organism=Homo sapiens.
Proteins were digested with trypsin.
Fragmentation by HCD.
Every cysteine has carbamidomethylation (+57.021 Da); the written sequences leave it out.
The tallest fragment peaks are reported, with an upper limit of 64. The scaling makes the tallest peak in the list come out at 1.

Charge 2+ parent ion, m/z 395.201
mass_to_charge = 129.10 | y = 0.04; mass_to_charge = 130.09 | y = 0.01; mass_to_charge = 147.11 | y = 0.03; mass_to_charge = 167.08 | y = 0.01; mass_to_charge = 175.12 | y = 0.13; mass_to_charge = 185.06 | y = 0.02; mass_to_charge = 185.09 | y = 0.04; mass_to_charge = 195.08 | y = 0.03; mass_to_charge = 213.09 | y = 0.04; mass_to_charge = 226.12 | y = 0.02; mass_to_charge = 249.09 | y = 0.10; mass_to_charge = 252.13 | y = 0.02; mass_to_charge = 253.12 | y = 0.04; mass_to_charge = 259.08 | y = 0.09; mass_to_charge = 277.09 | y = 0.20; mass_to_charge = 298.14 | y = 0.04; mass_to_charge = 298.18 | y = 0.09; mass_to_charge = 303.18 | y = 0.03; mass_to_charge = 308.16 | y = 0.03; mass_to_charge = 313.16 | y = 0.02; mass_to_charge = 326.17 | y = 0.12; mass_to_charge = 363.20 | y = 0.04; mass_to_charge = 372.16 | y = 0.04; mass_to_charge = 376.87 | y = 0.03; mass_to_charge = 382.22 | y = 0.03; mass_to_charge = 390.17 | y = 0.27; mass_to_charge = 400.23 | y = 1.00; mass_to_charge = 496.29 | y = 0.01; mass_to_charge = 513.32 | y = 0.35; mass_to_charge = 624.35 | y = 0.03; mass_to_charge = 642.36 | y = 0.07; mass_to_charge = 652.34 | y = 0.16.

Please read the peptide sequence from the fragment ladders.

The precursor's neutral mass is 788.387 Da, given m/z 395.201 and charge 2+.

y series, reading in from the C-terminus, initial value water plus a proton (19.018):
y1 175.12: +156.10 = R
y2 303.18: +128.06 = Q
y3 400.23: +97.05 = P
y4 513.32: +113.09 = L/I
y5 642.36: +129.04 = E
Remaining mass between the last y ion and MH+: 147.03 = M(+15.99)

b ions, from the N-terminus, starting at a proton (1.007):
b2 277.09: +276.08 = tentatively E + M(+15.99), order unknown
b3 390.17: +113.08 = L/I
From the end of the b ladder to the whole peptide (MH+, less water): 381.21 = an unresolved gap

The peptide comes out as M(ox)ELPQR, calculated mass 788.385 Da. Caveat: nothing in these steps tells L from I.

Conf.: 99%
Fragment ions: 175.12 [y1]; 303.18 [y2]; 400.23 [y3]; 513.32 [y4]; 642.36 [y5]; 277.09 [b2]; 390.17 [b3]; 382.22 [y3-H2O]; 496.29 [y4-NH3]; 624.35 [y5-H2O]; 213.09 [b2-CH4SO]; 259.08 [b2-H2O]; 326.17 [b3-CH4SO]; 372.16 [b3-H2O]; 249.09 [a2]; 363.20 [precursor-CH4SO^2+]; 226.12 [internal PQ]